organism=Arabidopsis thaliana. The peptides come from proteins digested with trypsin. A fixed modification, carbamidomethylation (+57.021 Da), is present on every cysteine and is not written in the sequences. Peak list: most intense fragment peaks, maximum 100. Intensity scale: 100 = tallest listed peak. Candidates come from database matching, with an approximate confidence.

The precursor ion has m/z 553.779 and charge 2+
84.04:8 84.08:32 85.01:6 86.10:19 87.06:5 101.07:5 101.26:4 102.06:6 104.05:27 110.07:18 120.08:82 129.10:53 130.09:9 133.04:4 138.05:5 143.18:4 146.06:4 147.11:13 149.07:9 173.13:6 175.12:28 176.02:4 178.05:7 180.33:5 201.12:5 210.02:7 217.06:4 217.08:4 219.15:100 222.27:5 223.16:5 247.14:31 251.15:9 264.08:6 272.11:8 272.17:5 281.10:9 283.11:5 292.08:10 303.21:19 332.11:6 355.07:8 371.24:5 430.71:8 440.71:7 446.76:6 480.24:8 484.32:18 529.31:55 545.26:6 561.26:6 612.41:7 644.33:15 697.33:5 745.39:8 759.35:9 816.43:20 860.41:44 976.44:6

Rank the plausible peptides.
FVTDDPEKR (almost certain)

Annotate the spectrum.
y_1 +R at 175.12; y_2 +K at 303.21; y_4 +PE at 529.31; y_5 +D at 644.33; y_7 +TD at 860.41; y_7++ at 430.71; y_8++ +V at 480.24; b_2 +FV at 247.14; a_2 at 219.15; int VT-CO at 173.13; int VT at 201.12; int TDD at 332.11; E-H2O immonium at 84.04; K-NH3 immonium at 84.08; E immonium at 102.06; F immonium at 120.08

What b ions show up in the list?
b2.

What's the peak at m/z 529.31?
The identity of the m/z 529.31 peak is y_4: the last 4 residues (PEKR), charge 1+.

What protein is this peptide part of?
Very-long-chain aldehyde decarbonylase CER1 (CER1, F4HVY0), residues 35 to 43; number of other genes with the same peptide: 3.

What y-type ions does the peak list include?
y1, y2, y4, y5, y7 and y8.